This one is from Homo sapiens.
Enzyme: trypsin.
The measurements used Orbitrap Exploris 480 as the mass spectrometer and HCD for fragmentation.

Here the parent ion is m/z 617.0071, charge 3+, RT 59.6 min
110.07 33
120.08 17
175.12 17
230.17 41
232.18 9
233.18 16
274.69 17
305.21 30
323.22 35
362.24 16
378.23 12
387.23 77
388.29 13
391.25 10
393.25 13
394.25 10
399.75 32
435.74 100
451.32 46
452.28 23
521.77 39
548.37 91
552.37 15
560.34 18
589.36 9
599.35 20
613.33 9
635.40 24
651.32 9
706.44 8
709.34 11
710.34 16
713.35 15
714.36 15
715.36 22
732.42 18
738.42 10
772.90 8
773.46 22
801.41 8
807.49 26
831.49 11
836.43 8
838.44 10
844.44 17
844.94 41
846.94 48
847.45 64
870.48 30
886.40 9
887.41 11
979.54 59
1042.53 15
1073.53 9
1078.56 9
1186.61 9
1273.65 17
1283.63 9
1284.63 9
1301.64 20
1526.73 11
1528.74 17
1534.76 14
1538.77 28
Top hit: [+304.2071]-FFRN[+0.9840]GDTASPK[+304.2071]
Certainty: 99%
Elemental formula: C71[13C]14H131N17[15N]4O24; Calculated monoisotopic mass: 1848.0027 Da; Protein match: Protein disulfide-isomerase (P4HB, P07237); Residues the ladder does not order: G5-D6
Ion assignments: 435.74 is b4++, 548.37 is y2, 979.54 is y7, 451.32 is y1, 521.77 is b6++, 305.21 is tag ion, 870.48 is b4, 807.49 is y5, 635.40 is y3, 452.28 is b1, 1301.64 is b9, 599.35 is b2, 120.08 is imm(F), 1273.65 is a9, 274.69 is y2++, 1042.53 is b6, 378.23 is b3++, 738.42 is b3-NH3, 651.32 is b9++, 1284.63 is b9-H2O 13C, 1283.63 is b9-H2O, 706.44 is y4